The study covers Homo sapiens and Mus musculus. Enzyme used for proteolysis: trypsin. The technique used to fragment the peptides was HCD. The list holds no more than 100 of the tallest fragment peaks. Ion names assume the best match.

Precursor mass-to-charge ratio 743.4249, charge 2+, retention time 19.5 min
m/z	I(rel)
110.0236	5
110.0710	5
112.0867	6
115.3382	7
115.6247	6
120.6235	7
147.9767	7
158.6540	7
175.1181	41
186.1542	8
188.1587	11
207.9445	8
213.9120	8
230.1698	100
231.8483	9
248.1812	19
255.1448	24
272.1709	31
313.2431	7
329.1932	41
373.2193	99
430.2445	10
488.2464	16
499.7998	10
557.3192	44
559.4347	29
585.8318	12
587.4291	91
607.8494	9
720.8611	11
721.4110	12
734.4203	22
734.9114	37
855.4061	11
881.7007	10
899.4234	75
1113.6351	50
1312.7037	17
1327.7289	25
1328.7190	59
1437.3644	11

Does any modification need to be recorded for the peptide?
Yes. To be listed: a TMT 6/10/11-plex tag on the N-terminus and a TMT 6/10/11-plex tag on K1.

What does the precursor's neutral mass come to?
It is 1484.835 Da, since (m/z − 1.00728) × 2 gives that value.

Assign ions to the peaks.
{"175.1181": "y1 +R", "272.1709": "y2 +P", "373.2193": "y3 +T", "488.2464": "y4 +D", "899.4234": "y9", "587.4291": "b1 +[TMT6plex]-K[TMT6plex]", "499.7998": "b6^2+", "1113.6351": "b7 +D", "557.3192": "b7^2+", "607.8494": "b8^2+ +T", "255.1448": "y2-17", "559.4347": "a1", "734.4203": "p-18^2+", "734.9114": "p-17^2+", "112.0867": "R-17 immonium", "230.1698": "cleaved tag"}

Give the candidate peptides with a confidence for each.
#1 [TMT6plex]-K[TMT6plex]PGAGEDTPR 98%

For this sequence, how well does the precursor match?
Theoretical m/z = 743.4249, thus error = 0.0 ppm.